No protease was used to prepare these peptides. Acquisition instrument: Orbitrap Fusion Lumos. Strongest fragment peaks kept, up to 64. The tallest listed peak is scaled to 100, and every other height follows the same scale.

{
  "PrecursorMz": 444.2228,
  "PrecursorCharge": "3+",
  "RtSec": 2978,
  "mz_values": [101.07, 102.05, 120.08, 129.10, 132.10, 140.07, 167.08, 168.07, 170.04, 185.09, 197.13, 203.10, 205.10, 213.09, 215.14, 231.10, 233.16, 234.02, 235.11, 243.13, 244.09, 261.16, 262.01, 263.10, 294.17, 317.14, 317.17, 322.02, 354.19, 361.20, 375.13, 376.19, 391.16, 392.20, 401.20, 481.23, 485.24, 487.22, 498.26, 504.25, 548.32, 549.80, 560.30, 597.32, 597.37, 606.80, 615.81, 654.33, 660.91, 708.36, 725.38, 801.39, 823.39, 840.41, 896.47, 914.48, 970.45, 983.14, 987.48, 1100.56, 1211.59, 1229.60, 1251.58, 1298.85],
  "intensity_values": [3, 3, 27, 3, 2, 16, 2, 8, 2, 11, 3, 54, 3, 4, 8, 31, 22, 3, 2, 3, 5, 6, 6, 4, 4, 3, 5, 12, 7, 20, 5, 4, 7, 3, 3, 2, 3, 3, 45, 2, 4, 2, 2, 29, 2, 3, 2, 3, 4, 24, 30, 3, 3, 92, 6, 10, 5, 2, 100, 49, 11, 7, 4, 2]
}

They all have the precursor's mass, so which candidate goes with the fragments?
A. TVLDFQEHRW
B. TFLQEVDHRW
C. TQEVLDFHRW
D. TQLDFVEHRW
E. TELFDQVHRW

Candidate E: TELFDQVHRW. Series b and y, matched ions: 5 for A, 6 for B, 5 for C, 5 for D and 10 for E.

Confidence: 0.99
Assignments: 101.07 is imm. Q; 102.05 is imm. E; 120.08 is imm. F; 203.10 is a2; 205.10 is y1; 213.09 is b2-H2O; 215.14 is internal-EL-CO; 231.10 is b2; 233.16 is internal-LF-CO; 235.11 is internal-FD-CO; 243.13 is internal-EL; 244.09 is internal-DQ; 261.16 is internal-LF; 263.10 is internal-FD; 294.17 is internal-HR; 361.20 is y2; 376.19 is internal-LFD; 391.16 is internal-FDQ; 481.23 is y3-NH3; 485.24 is y7-H2O²⁺; 498.26 is y3; 504.25 is internal-LFDQ; 597.32 is y4; 708.36 is y5-NH3; 725.38 is y5; 823.39 is y6-NH3; 840.41 is y6; 987.48 is y7; 1100.56 is y8; 1211.59 is y9-H2O; 1229.60 is y9